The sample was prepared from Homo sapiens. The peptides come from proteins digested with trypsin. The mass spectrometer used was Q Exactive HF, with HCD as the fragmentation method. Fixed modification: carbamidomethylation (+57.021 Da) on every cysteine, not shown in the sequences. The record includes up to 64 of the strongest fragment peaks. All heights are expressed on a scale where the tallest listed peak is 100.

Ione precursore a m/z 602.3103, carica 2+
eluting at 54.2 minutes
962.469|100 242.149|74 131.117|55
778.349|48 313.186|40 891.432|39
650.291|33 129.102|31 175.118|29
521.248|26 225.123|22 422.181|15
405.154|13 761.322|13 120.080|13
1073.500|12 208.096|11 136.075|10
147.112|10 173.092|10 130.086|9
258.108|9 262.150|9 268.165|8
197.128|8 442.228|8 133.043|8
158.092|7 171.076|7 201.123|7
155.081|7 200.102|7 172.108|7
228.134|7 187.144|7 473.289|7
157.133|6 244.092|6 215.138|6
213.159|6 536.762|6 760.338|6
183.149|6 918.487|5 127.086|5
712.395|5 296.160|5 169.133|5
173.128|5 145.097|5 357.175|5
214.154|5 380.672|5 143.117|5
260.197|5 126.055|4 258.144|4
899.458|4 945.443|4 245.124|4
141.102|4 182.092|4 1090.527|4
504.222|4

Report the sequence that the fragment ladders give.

The uncharged mass of the precursor at m/z 602.3103 (2+) is 1202.606 Da.

y series, read from the C-terminus, starting from water plus a proton (19.018):
y1 175.118: +156.100 = R
y2 262.150: +87.032 = S
y3 422.181: +160.031 = C(+57.02)
y4 521.248: +99.067 = V
y5 650.291: +129.043 = E
y6 778.349: +128.058 = Q
y7 891.432: +113.083 = L/I
y8 962.469: +71.037 = A
y9 1090.527: +128.058 = Q
MH+ exceeds the last y ion by 113.09, corresponding to L/I

b-ion ladder, read starting at the N-terminus, from a single proton (1.007):
b2 242.149: +241.142 = a gap that fits L/I + Q (order open)
b3 313.186: +71.037 = A

The matching sequence is LQALQEVCSR, which has a calculated mass of 1202.608 Da. The masses do not tell L from I, so that choice is not read from the ladders.

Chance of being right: 99%
Fragment matches: y1 +R (175.118), y2 +S (262.150), y3 +C (422.181), y4 +V (521.248), y5 +E (650.291), y6 +Q (778.349), y7 +L (891.432), y8 +A (962.469), y9 +Q (1090.527), b2 +LQ (242.149), b3 +A (313.186), y1-NH3 (158.092), y2-NH3 (245.124), y3-NH3 (405.154), y4-NH3 (504.222), y6-H2O (760.338), y6-NH3 (761.322), y6-H2O++ (380.672), y8-NH3 (945.443), y9-NH3 (1073.500), y9-H2O++ (536.762), b2-NH3 (225.123), b3-NH3 (296.160), a2 (214.154), QA-CO internal (172.108), QA internal (200.102), QE internal (258.108), QEV internal (357.175), ALQE internal (442.228), imm C(cam) (133.043)